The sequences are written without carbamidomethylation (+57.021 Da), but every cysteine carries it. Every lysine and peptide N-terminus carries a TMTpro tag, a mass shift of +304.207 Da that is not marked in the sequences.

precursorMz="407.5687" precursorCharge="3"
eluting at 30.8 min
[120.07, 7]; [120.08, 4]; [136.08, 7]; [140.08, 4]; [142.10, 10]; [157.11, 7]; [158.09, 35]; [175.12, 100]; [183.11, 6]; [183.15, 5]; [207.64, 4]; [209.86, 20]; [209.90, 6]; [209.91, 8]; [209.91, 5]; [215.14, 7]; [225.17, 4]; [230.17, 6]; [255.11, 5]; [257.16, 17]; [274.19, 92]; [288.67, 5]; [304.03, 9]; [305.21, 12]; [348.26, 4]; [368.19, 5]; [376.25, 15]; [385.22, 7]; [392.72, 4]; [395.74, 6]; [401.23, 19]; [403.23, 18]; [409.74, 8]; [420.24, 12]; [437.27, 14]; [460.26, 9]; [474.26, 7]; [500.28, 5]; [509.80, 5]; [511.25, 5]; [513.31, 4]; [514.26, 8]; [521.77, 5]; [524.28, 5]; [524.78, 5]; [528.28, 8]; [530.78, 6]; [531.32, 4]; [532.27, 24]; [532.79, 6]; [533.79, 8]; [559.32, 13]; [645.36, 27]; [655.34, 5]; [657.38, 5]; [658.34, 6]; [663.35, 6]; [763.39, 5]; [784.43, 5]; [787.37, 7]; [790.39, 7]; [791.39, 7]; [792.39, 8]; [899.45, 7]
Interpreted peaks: y1 +R = 175.12; y2 +V = 274.19; y3 +E = 403.23; y4 +E = 532.27; y5 +L = 645.36; y6++ +R = 401.23; b1 +D = 420.24; b2++ +R = 288.67; b4++ +LE = 409.74; b5++ +E = 474.26; y1-H2O = 157.11; y1-NH3 = 158.09; y2-NH3 = 257.16; y3-H2O = 385.22; y4-H2O = 514.26; y6-NH3 = 784.43; y6-NH3++ = 392.72; b2-NH3 = 559.32; int RLEE = 528.28; intact tag = 305.21
Interpretation: DRLEEVR
Match probability: 0.99
Chemical formula: C45[13C]7H90N14[15N]2O17; Monoisotopic mass: 1219.6845 Da; Precursor mass error: -0.2 ppm; Intensity explained: 60%; Bonds covered: 6 of 6

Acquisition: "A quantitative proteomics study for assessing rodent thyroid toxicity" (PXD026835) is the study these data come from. The sample was obtained from Rattus norvegicus. Sample details: strain: Wistar (RjHan:WI), male; material: liver; fraction: 2. Protein cleavage by trypsin. These are HCD spectra acquired on Q Exactive HF.